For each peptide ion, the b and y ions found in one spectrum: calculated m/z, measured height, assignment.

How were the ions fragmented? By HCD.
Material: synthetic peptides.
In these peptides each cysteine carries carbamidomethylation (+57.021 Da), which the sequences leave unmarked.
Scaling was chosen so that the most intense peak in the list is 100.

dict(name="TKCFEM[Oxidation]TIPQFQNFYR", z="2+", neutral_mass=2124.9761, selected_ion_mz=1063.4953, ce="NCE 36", mz=np.array([175.119,230.150,338.182,390.181,485.251,874.421,1002.479,1099.532,1212.616,1313.664]), RelativeIntensity=np.array([4,12,2,18,4,4,2,100,13,10]), label=["y1","b2","y2","b3","y3","y6","y7","y8","y9","y10"])

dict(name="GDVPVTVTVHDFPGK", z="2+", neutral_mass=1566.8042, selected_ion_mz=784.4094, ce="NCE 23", mz=np.array([147.113,272.124,301.187,369.177,448.255,468.245,550.790,563.282,569.293,648.851,668.361,698.385,700.341,755.899,769.409,799.410,868.477,900.457,999.526,1005.536,1100.573,1120.563,1199.642,1267.632,1296.695]), RelativeIntensity=np.array([1,4,10,4,5,3,3,2,3,100,3,19,5,2,1,3,1,11,5,1,11,3,3,7,10]), label=["y1","b3","y3","b4","y4","b5","y10^2","y5","b6","y12^2","b7","y13^2","y6","y14^2","b8","y7","b9","y8","y9","b10","y10","b11","y11","b12","y12"])

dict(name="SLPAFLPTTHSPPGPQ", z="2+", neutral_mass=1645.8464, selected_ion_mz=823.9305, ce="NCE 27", mz=np.array([147.076,201.123,244.129,298.176,301.151,369.213,398.203,495.256,509.751,516.282,566.293,582.288,629.366,639.828,675.346,702.370,719.347,723.872,726.419,750.896,780.414,820.395,827.466,921.442,1018.495,1065.573,1131.579,1152.605,1249.658,1278.648,1346.710,1349.685,1403.732,1446.738]), RelativeIntensity=np.array([1,5,16,5,2,7,12,49,4,14,1,9,8,2,1,1,3,71,1,1,1,2,1,2,100,1,19,3,1,11,1,4,3,5]), label=["y1","b2","y2","b3","y3","b4","y4","y5","y10^2","b5","y11^2","y6","b6","y12^2","y13^2","b14^2","y7","y14^2","b7","b15^2","y15^2","y8","b8","y9","y10","b10","y11","b11","b12","y12","b13","y13","b14","y14"])

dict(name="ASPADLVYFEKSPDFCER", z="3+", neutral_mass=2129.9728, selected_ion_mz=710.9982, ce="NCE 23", mz=np.array([159.076,175.119,256.129,304.162,327.166,412.174,442.193,455.690,464.192,519.737,555.277,584.259,611.261,654.346,654.827,657.793,703.354,726.288,739.324,788.859,817.409,823.340,845.401,902.914,910.372,938.433,978.938,986.959,1038.467,1167.510,1477.642]), RelativeIntensity=np.array([100,9,8,3,14,25,3,20,4,14,11,4,24,13,3,15,19,8,49,25,2,61,14,27,37,23,5,26,7,3,4]), label=["b2","y1","b3","y2","b4","y6^2","b5","y7^2","y3","y8^2","b6","y9^2","y4","b7","b12^2","y10^2","b13^2","y5","y11^2","y12^2","b8","y6","y13^2","y14^2","y7","y15^2","b17^2","y16^2","y8","y9","y11"])

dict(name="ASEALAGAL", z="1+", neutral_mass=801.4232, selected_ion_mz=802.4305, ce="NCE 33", mz=np.array([132.102,159.076,203.139,260.160,288.119,331.198,359.156,472.240,543.277,600.299,671.336]), RelativeIntensity=np.array([5,24,11,6,100,8,96,26,6,12,5]), label=["y1","b2","y2","y3","b3","y4","b4","b5","b6","b7","b8"])

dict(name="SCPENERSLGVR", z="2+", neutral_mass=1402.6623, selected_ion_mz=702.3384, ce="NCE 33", mz=np.array([175.119,248.070,274.187,331.209,344.217,408.738,444.293,465.759,474.165,531.325,565.748,578.807,658.822,687.426,717.251,873.352,960.384,1073.468,1130.490,1156.607,1229.558]), RelativeIntensity=np.array([100,67,3,12,26,4,8,50,2,23,3,75,10,8,4,7,4,5,10,9,30]), label=["y1","b2","y2","y3","y6^2","y7^2","y4","y8^2","b4","y5","b10^2","y10^2","y11^2","y6","b6","b7","b8","b9","b10","y10","b11"])